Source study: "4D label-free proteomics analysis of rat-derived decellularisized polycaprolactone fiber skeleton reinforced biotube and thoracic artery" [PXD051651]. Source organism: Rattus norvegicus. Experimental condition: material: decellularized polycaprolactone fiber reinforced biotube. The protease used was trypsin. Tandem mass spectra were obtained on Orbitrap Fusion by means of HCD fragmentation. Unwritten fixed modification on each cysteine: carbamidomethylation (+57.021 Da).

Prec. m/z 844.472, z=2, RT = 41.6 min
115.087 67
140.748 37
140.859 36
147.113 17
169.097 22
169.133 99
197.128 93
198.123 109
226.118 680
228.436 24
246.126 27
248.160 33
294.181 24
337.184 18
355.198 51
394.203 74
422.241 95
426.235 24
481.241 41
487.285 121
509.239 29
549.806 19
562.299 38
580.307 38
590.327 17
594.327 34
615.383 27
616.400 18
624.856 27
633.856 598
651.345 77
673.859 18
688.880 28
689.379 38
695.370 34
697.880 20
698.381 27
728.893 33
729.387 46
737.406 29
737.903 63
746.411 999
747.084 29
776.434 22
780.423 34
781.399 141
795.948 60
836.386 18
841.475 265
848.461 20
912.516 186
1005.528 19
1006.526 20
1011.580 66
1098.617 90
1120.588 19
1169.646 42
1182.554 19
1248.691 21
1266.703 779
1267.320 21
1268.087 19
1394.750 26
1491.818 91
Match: PVPQPASVAPEKPAATK
Match confidence: 0.99
Next best: none
Formula: C76H126N20O23 | Backbone bonds with an ion: 13 of 16 | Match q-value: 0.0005
Fragment assignments: 147.113 [y1], 169.097 [PA internal], 169.133 [a2], 197.128 [b2], 198.123 [PQ-CO internal], 226.118 [PQ internal], 248.160 [y2], 294.181 [b3], 337.184 [PEK-H2O internal], 355.198 [PEK internal], 422.241 [b4], 426.235 [APEK internal], 481.241 [PQPAS internal], 487.285 [y5], 549.806 [y11(2+)], 580.307 [PQPASV internal], 590.327 [b6], 594.327 [PEKPAA internal], 615.383 [y6], 624.856 [y13-H2O(2+)], 633.856 [y13(2+)], 688.880 [y14-H2O(2+)], 689.379 [y14-NH3(2+)], 697.880 [y14(2+)], 698.381 [y14(2+) isotope], 737.406 [y15-H2O(2+)], 737.903 [y15-NH3(2+)], 746.411 [y15(2+)], 776.434 [b8], 795.948 [y16(2+)], 841.475 [y8], 912.516 [y9], 1011.580 [y10], 1098.617 [y11], 1169.646 [y12], 1248.691 [y13-H2O], 1266.703 [y13], 1394.750 [y14], 1491.818 [y15]